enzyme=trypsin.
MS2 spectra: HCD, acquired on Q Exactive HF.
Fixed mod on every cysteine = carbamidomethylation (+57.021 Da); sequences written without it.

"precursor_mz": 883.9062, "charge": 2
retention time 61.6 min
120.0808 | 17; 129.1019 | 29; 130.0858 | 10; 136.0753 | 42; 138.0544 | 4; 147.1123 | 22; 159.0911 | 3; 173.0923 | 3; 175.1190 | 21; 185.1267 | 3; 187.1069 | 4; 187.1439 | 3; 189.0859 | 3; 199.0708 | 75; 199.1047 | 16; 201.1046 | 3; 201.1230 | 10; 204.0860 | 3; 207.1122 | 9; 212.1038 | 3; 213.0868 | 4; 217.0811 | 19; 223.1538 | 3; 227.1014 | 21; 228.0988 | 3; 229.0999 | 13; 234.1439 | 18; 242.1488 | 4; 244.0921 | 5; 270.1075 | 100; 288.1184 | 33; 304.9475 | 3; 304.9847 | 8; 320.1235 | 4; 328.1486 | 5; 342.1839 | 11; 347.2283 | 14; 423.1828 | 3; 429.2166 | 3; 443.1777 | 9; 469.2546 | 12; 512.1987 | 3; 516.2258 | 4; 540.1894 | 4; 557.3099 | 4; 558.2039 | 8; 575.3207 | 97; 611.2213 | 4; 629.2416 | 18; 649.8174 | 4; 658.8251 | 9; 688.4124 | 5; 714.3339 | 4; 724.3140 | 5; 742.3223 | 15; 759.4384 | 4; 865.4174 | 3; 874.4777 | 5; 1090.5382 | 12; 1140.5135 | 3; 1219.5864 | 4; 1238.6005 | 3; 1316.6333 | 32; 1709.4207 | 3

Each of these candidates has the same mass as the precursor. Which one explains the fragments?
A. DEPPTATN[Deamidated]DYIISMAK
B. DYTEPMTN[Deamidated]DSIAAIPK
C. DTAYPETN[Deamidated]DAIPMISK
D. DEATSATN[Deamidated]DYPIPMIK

C fits best. Matched b and y ions stand at 1 for A, 1 for B, 13 for C and 1 for D.

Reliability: 98%
Peaks accounted for: {"y1 +K": 147.11, "y2 +S": 234.14, "y3 +I": 347.23, "y5 +PM": 575.32, "y6 +I": 688.41, "y7 +A": 759.44, "y8 +D": 874.48, "y10 +TN[Deamidated]": 1090.54, "y11 +E": 1219.59, "y12 +P": 1316.63, "y12 2+": 658.83, "b2 +DT": 217.08, "b3 +A": 288.12, "y1-H2O": 129.10, "y1-NH3": 130.09, "y5-H2O": 557.31, "y12-H2O 2+": 649.82, "b2-H2O": 199.07, "b3-H2O": 270.11, "a2": 189.09, "int TA": 173.09, "int AI": 185.13, "int PM-CO": 201.10, "int IS": 201.12, "int PE": 227.10, "int PM": 229.10, "int PET": 328.15, "int IPM": 342.18, "int PMIS": 429.22, "int PETN[Deamidated]": 443.18, "int PETN[Deamidated]D": 558.20, "int PETN[Deamidated]DA": 629.24, "immonium Y": 136.08}